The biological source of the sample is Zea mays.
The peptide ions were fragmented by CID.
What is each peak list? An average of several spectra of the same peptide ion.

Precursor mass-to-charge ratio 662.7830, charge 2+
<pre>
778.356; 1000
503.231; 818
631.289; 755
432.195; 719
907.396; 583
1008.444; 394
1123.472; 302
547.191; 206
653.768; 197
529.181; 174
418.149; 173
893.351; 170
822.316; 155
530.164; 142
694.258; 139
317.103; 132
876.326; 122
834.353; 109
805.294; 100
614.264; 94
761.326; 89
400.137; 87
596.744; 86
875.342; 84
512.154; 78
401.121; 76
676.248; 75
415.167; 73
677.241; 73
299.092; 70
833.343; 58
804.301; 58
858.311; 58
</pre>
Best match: NSDTEFQAPC[+57.0215]R, 0.99
Modifications: carbamidomethylation on C10
Elemental formula: C53H81N17O21S
Share of listed intensity explained: 96%
Stretches of unproven order: N1-S2, P9-R11
Peaks accounted for:
<pre>
778.356; 1000 y6
503.231; 818 y4
631.289; 755 y5
432.195; 719 y3
907.396; 583 y7
1008.444; 394 y8
1123.472; 302 y9
547.191; 206 b5
653.768; 197 precursor-H2O^2+
529.181; 174 b5-H2O
418.149; 173 b4
893.351; 170 b8
822.316; 155 b7
530.164; 142 b5-NH3
694.258; 139 b6
317.103; 132 b3
876.326; 122 b8-NH3
834.353; 109 ?
805.294; 100 b7-NH3
614.264; 94 y5-NH3
761.326; 89 y6-NH3
400.137; 87 b4-H2O
596.744; 86 y10-H2O^2+
875.342; 84 b8-H2O
512.154; 78 ?
401.121; 76 b4-NH3
676.248; 75 b6-H2O
415.167; 73 y3-NH3
677.241; 73 b6-NH3
299.092; 70 b3-H2O
833.343; 58 ?
804.301; 58 b7-H2O
858.311; 58 ?
</pre>